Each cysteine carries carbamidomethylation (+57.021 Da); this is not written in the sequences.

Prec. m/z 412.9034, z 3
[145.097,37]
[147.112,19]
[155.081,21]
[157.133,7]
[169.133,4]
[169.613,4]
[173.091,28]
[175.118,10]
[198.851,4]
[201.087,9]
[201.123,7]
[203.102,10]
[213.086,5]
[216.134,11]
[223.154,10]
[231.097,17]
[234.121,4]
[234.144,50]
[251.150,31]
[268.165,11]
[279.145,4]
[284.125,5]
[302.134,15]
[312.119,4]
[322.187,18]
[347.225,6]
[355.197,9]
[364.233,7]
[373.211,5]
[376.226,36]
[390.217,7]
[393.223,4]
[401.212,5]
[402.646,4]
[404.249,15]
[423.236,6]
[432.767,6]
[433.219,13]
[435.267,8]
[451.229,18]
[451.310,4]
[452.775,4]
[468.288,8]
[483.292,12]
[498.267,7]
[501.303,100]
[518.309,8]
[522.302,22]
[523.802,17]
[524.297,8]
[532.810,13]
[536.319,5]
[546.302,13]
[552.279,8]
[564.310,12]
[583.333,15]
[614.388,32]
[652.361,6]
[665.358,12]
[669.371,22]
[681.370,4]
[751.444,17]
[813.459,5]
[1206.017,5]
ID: ATEALHLPGISK (confidence 99%)
Modifications: none | Elemental formula: C55H93N15O17 | Calculated mass: 1235.6874 Da | Error: +0.8 ppm | Bonds covered: 11 of 11 | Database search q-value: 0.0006 | Specificity: one end was not made by the enzyme | Residues the ladder does not order: none
Fragment ions: y1 +K 147.112; y2 +S 234.144; y3 +I 347.225; y4 +G 404.249; y5 +P 501.303; y5²⁺ 251.150; y6 +L 614.388; y7 +H 751.444; y7²⁺ 376.226; y8²⁺ +L 432.767; y9²⁺ +A 468.288; y10²⁺ +E 532.810; y11²⁺ +T 583.333; b2 +AT 173.091; b3 +E 302.134; y2-H2O 216.134; y5-H2O 483.292; y10-H2O²⁺ 523.802; y10-NH3²⁺ 524.297; b2-H2O 155.081; b3-H2O 284.125; a2 145.097; internal-EA 201.087; internal-IS 201.123; internal-TE-CO 203.102; internal-TE-H2O 213.086; internal-TE 231.097; internal-LPG 268.165; internal-ALH 322.187; internal-PGIS 355.197; internal-LHL 364.233; internal-ALHL 435.267; internal-EALH 451.229

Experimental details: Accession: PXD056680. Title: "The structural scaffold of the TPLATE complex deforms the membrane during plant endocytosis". Source organism: Arabidopsis thaliana. The proteins had been digested by trypsin.